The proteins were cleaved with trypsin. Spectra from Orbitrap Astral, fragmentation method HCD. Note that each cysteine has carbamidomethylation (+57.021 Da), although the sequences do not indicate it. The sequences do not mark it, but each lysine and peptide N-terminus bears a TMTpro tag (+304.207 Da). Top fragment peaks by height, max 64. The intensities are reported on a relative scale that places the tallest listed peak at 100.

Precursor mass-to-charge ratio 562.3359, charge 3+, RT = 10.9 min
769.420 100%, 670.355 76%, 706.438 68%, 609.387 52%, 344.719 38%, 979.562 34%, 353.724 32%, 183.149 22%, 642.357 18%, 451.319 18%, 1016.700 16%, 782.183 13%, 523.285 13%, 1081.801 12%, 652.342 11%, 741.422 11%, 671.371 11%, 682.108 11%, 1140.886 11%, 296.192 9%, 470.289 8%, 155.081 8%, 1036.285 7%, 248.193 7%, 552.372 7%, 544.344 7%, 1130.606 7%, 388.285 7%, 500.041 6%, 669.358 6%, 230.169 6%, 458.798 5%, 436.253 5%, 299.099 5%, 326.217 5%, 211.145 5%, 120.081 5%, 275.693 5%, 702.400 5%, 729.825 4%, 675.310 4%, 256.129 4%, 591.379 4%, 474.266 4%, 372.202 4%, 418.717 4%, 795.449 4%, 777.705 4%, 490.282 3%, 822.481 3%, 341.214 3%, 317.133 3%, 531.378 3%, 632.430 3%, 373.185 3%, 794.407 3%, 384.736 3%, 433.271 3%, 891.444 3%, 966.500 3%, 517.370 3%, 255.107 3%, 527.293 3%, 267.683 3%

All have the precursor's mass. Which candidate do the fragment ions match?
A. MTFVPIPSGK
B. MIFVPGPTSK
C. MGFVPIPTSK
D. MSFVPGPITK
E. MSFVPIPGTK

E - MSFVPIPGTK. Series b and y, matched ions: 2 for A, 2 for B, 2 for C, 7 for D and 11 for E.

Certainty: 0.99
Fragment matches: 120.081 is imm(F); 155.081 is int. PG; 183.149 is int. PI-CO; 211.145 is int. PI; 256.129 is int. PGT; 267.683 is y2-H2O++; 296.192 is y3-H2O++; 344.719 is y4-H2O++; 353.724 is y4++; 436.253 is b1; 451.319 is y1; 458.798 is y6++; 523.285 is b2; 552.372 is y2; 591.379 is y3-H2O; 609.387 is y3; 642.357 is a3; 652.342 is b3-H2O; 670.355 is b3; 706.438 is y4; 741.422 is a4; 769.420 is b4; 979.562 is b6